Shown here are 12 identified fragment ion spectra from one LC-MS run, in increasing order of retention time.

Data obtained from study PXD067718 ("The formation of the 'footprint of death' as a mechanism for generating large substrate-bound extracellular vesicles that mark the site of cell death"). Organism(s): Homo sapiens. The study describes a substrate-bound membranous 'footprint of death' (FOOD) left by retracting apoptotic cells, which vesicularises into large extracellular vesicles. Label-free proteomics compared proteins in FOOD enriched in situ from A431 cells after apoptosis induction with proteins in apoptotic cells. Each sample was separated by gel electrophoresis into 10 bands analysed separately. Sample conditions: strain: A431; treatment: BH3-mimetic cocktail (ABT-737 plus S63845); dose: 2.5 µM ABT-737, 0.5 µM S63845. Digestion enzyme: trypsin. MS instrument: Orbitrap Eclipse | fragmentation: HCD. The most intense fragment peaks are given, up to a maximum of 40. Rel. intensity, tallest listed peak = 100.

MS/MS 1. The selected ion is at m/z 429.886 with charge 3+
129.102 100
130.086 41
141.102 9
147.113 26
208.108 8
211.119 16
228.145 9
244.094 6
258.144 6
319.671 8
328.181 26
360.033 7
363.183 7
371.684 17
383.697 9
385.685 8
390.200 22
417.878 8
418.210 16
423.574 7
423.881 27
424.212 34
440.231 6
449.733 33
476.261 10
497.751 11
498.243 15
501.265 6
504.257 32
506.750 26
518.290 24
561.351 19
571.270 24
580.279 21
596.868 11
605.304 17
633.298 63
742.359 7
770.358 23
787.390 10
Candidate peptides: {"ARFEEHKNEK": "99%"}
Bonds covered: 7 of 9
Annotated peaks: 129.102 [y1-H2O+], 130.086 [y1-NH3+], 147.113 [y1+], 211.119 [b2-NH3+], 228.145 [b2+], 244.094 [internal NE], 258.144 [y2-H2O+], 319.671 [y5-NH3++], 328.181 [y5++], 383.697 [y6-H2O++], 385.685 [b6++], 390.200 [y3+], 423.881 [p-H2O+++], 424.212 [p-NH3+++], 449.733 [b7++], 476.261 [a4+], 497.751 [b8-H2O++], 498.243 [b8-NH3++], 501.265 [y4-NH3+], 504.257 [b4+], 506.750 [b8++], 518.290 [y4+], 571.270 [b9++], 605.304 [a5+], 633.298 [b5+], 742.359 [a6+], 770.358 [b6+]

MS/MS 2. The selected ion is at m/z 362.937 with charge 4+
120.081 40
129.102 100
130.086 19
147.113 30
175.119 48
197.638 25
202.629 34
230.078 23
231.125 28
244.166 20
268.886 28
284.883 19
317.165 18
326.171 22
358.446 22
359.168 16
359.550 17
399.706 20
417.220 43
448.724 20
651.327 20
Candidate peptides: {"RKHDNFPHNQR": "90%"}
Bonds covered: 4 of 10
Annotated peaks: 120.081 [imm. F], 175.119 [y1+], 202.629 [b3-H2O++], 317.165 [b5-H2O++], 326.171 [b5++], 399.706 [b6++], 417.220 [y3+], 651.327 [b5+]

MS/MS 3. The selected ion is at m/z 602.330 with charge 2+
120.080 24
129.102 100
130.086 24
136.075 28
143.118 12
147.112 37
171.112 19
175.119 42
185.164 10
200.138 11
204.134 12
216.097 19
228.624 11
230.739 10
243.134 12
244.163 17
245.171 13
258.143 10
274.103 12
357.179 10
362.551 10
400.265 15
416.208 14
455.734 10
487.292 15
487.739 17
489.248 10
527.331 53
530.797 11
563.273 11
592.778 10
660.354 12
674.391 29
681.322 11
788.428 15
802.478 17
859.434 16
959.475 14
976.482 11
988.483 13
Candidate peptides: {"KVHYLFPDGK": "99%"}
Bonds covered: 5 of 9
Annotated peaks: 120.080 [imm. F], 129.102 [y1-H2O+], 130.086 [y1-NH3+], 136.075 [imm. Y], 147.112 [y1+], 204.134 [y2+], 416.208 [y4+], 563.273 [y5+], 788.428 [b6+], 959.475 [y8-NH3+], 976.482 [y8+]

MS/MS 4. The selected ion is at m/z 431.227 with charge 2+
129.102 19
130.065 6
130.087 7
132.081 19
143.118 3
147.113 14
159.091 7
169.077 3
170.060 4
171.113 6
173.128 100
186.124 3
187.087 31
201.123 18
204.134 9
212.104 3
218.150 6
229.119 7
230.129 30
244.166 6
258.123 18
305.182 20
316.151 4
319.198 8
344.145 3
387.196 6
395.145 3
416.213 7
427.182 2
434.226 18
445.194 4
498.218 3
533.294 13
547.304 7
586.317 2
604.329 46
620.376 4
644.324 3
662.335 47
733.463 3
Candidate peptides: {"AWAVETGK": "99%"}
Bonds covered: 6 of 7
Annotated peaks: 129.102 [y1-H2O+], 130.087 [y1-NH3+], 147.113 [y1+], 159.091 [imm. W], 186.124 [y2-H2O+], 204.134 [y2+], 230.129 [a2+], 258.123 [b2+], 305.182 [y3+], 387.196 [y7-NH3++], 416.213 [y4-H2O+], 434.226 [y4+], 533.294 [y5+], 586.317 [y6-H2O+], 604.329 [y6+]

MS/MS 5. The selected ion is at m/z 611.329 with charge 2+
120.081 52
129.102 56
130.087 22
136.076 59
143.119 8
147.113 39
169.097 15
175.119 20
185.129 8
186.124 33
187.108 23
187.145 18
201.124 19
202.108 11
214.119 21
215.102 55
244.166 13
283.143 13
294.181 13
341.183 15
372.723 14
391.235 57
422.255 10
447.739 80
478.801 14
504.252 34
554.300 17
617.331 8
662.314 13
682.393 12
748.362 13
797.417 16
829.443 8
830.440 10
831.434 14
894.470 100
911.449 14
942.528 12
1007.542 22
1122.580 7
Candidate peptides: {"VDLPDKYPFK": "99%"}
Bonds covered: 9 of 9
Annotated peaks: 120.081 [imm. F], 129.102 [y1-H2O+], 130.087 [y1-NH3+], 136.076 [imm. Y], 147.113 [y1+], 187.108 [a2+], 215.102 [b2+], 294.181 [y2+], 341.183 [internal PDK], 391.235 [y3+], 447.739 [y7++], 554.300 [y4+], 682.393 [y5+], 748.362 [internal PDKYPF], 797.417 [y6+], 831.434 [b7+], 894.470 [y7+], 911.449 [b8-NH3+], 1122.580 [y9+]

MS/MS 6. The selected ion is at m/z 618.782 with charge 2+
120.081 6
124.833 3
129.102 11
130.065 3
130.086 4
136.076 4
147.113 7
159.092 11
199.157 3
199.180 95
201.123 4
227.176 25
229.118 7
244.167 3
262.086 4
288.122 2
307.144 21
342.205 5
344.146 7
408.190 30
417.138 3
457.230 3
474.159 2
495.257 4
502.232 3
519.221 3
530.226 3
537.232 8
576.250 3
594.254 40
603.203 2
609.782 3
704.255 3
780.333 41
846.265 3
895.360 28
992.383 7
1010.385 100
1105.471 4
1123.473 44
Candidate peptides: {"ILDDWGETC(cam)K": "99%"}
Bonds covered: 9 of 9
Annotated peaks: 129.102 [y1-H2O+], 130.086 [y1-NH3+], 147.113 [y1+], 159.092 [imm. W], 199.180 [a2+], 201.123 [internal LD-CO], 227.176 [b2+], 229.118 [internal LD], 262.086 [internal TC(cam)], 307.144 [y2+], 342.205 [b3+], 344.146 [internal LDD], 408.190 [y3+], 417.138 [internal DDW], 457.230 [b4+], 474.159 [internal DDWG], 519.221 [y4-H2O+], 530.226 [internal LDDW], 537.232 [y4+], 576.250 [y5-H2O+], 594.254 [y5+], 609.782 [p-H2O++], 780.333 [y6+], 895.360 [y7+], 992.383 [y8-H2O+], 1010.385 [y8+], 1105.471 [y9-H2O+], 1123.473 [y9+]

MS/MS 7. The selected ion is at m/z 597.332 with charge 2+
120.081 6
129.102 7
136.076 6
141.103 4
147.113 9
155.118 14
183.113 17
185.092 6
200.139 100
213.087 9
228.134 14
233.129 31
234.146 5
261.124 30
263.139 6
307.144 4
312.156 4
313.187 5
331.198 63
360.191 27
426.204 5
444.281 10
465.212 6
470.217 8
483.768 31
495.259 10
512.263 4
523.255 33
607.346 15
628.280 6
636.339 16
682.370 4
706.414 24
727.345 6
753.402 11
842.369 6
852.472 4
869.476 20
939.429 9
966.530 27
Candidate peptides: {"NLPYVYIPSK": "99%"}
Bonds covered: 8 of 9
Annotated peaks: 129.102 [y1-H2O+], 136.076 [imm. Y], 147.113 [y1+], 185.092 [internal PS], 200.139 [a2+], 228.134 [b2+], 233.129 [internal PY-CO], 234.146 [y2+], 261.124 [internal PY], 263.139 [internal YV], 313.187 [y3-H2O+], 331.198 [y3+], 360.191 [internal PYV], 426.204 [internal YVY], 444.281 [y4+], 483.768 [y8++], 523.255 [internal PYVY], 607.346 [y5+], 636.339 [internal PYVYI], 706.414 [y6+], 869.476 [y7+], 966.530 [y8+]
Another precursor seems to contribute: GFGHIGIAVPDVYSAC(cam)K (3+, m/z 597.64): 307.144 [y2+], 465.212 [y4+], 512.263 [b5+], 628.280 [y5+], 682.370 [b7+], 727.345 [y6+], 753.402 [b8+], 842.369 [y7+], 852.472 [b9+], 939.429 [y8+]

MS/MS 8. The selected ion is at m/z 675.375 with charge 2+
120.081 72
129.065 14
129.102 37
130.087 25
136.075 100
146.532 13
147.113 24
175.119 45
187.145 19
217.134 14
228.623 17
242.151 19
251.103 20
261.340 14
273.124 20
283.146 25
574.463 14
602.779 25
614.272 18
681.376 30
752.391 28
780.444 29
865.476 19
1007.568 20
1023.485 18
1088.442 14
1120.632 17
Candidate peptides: {"QTIAAISELTFR": "90%"}
Bonds covered: 4 of 11
Annotated peaks: 120.081 [imm. F], 175.119 [y1+], 752.391 [y6+], 865.476 [y7+], 1120.632 [y10+]

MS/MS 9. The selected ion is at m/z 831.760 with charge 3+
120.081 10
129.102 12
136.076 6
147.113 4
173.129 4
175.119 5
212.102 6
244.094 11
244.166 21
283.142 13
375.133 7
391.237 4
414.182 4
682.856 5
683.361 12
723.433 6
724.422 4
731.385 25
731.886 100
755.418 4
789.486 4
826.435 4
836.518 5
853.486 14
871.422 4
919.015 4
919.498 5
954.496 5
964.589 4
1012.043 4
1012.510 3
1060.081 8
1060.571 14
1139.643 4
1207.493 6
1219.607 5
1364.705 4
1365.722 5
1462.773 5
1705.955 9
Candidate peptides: {"QDMPNAMPVSELTDKLGLQHLR": "90%"}
Bonds covered: 9 of 21
Annotated peaks: 175.119 [y1+], 244.094 [b2+], 283.142 [internal PNA], 375.133 [b3+], 414.182 [internal MPNA], 723.433 [y6+], 755.418 [y13++], 836.518 [y7+], 853.486 [y15++], 919.015 [y16++], 964.589 [y8+], 1060.081 [y19++], 1705.955 [y15+]

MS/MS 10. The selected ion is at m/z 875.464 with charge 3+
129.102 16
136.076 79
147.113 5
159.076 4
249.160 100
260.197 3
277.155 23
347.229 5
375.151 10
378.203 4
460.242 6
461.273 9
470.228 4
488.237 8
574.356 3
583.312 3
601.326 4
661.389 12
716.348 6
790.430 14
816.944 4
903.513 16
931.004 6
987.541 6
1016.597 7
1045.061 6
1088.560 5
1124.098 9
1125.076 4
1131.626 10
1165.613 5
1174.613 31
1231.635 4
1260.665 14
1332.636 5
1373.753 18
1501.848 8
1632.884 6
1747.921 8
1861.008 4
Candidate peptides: {"YITGTDILDMKLEDILESINSIK": "99%"}
Bonds covered: 20 of 22
Annotated peaks: 129.102 [y1-H2O+], 136.076 [imm. Y], 147.113 [y1+], 159.076 [internal TG], 249.160 [a2+], 260.197 [y2+], 277.155 [b2+], 347.229 [y3+], 375.151 [internal TGTD], 378.203 [b3+], 461.273 [y4+], 574.356 [y5+], 661.389 [y6+], 790.430 [y7+], 816.944 [y14++], 903.513 [y8+], 931.004 [y16++], 987.541 [y17++], 1016.597 [y9+], 1045.061 [y18++], 1124.098 [y20++], 1131.626 [y10+], 1165.613 [y21-H2O++], 1174.613 [y21++], 1260.665 [y11+], 1373.753 [y12+], 1501.848 [y13+], 1632.884 [y14+], 1747.921 [y15+], 1861.008 [y16+]

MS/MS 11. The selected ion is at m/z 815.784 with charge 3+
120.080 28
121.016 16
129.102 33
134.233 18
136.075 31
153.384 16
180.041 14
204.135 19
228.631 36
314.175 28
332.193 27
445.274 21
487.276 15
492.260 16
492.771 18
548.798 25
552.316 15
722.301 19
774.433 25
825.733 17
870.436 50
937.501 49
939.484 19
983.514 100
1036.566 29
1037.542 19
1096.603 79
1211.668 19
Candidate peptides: {"NLRELEDLIIEAVYTDIIQGK": "90%"}
Bonds covered: 9 of 20
Annotated peaks: 129.102 [y1-H2O+], 136.075 [imm. Y], 204.135 [y2+], 332.193 [y3+], 445.274 [y4+], 492.260 [b8++], 548.798 [b9++], 774.433 [y7+], 870.436 [b7+], 937.501 [y8+], 983.514 [b8+], 1036.566 [y9+], 1096.603 [b9+]

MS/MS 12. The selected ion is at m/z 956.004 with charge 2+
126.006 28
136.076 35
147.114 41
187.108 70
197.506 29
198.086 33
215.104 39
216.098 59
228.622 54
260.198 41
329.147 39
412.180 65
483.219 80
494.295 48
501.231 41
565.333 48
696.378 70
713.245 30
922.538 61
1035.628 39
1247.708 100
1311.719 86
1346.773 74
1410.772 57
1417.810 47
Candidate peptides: {"DVNTAVM(ox)ELLIMAYALK": "99%"}
Bonds covered: 11 of 16
Annotated peaks: 136.076 [imm. Y], 147.114 [y1+], 187.108 [a2+], 198.086 [internal NT-H2O], 215.104 [b2+], 216.098 [internal NT], 260.198 [y2+], 329.147 [b3+], 412.180 [b4-H2O+], 483.219 [b5-H2O+], 494.295 [y4+], 501.231 [b5+], 565.333 [y5+], 696.378 [y6+], 922.538 [y8+], 1035.628 [y9+], 1247.708 [y11-CH4SO+], 1311.719 [y11+], 1346.773 [y12-CH4SO+], 1410.772 [y12+], 1417.810 [y13-CH4SO+]